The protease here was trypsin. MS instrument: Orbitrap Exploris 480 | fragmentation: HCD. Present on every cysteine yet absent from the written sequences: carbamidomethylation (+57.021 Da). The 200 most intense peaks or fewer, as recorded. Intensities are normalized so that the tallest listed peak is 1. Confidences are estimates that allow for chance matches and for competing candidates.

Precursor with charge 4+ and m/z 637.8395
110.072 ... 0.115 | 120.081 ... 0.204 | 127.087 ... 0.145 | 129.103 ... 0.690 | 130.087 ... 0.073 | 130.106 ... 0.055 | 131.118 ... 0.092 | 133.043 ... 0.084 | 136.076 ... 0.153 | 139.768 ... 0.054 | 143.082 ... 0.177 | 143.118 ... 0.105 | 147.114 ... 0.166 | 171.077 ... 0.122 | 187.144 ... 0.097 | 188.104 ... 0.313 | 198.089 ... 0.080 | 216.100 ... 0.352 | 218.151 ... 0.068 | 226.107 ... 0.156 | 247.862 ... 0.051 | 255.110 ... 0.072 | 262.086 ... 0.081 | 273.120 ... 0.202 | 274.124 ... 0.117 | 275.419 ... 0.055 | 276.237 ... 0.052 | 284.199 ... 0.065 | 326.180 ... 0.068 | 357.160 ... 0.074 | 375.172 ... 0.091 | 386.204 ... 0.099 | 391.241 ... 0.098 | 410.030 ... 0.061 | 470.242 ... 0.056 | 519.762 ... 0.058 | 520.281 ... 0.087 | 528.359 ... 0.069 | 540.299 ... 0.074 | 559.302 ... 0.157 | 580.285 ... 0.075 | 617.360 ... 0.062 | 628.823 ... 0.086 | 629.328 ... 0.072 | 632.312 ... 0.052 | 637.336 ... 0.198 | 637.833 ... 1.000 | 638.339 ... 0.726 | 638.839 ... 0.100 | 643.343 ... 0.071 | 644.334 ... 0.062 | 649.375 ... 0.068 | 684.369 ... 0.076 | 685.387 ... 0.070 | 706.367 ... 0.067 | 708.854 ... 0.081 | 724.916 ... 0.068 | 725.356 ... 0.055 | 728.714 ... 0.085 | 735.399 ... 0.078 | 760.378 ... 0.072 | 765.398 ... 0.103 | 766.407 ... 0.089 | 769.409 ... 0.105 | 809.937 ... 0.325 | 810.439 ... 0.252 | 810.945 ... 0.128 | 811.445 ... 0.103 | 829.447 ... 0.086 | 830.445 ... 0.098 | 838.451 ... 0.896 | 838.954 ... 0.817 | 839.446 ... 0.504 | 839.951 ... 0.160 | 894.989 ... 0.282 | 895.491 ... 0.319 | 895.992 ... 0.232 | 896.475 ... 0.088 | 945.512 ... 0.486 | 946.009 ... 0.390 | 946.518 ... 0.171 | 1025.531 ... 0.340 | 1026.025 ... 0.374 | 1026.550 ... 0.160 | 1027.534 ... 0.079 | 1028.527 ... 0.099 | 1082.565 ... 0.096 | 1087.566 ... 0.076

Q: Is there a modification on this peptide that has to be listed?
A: Nope.

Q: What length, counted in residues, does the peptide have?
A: It contains 23 residues.

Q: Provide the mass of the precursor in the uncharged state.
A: 2547.329 Da [(m/z − 1.00728) × 4].

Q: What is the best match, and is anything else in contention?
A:
1) NTGIICTIGPASRSVEMLKEMIK	99%

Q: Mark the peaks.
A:
838.451,y(15) 2+
838.954,y(15) 2+ iso1
129.103,y(1)-H2O
945.512,y(17) 2+
946.009,y(17) 2+ iso1
1026.025,y(18) 2+ iso1
216.100,b(2)
1025.531,y(18) 2+
809.937,y(14) 2+
895.491,y(16) 2+ iso1
188.104,a(2)
894.989,y(16) 2+
810.439,y(14) 2+ iso1
895.992,y(16) 2+ iso2
273.120,b(3)
946.518,y(17) 2+ iso2
147.114,y(1)
559.302,y(15) 3+
810.945,y(14) 2+ iso2
274.124,internal IC
811.445,y(14) 2+ iso3
386.204,b(4)
391.241,y(3)
375.172,internal ICT
520.281,y(4)
829.447,y(15)-H2O 2+
133.043,imm(C(cam))
262.086,internal CT
198.089,b(2)-H2O
1027.534,b(10)
540.299,y(14) 3+
357.160,internal ICT-H2O
130.087,y(1)-NH3
255.110,b(3)-H2O
760.378,b(7)
706.367,b(14)-NH3 2+
284.199,internal GII
130.106,y(1)-H2O iso1

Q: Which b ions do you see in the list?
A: b2, b3, b4, b7 and b10.

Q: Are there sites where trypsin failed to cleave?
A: 2, namely after R13 and K19.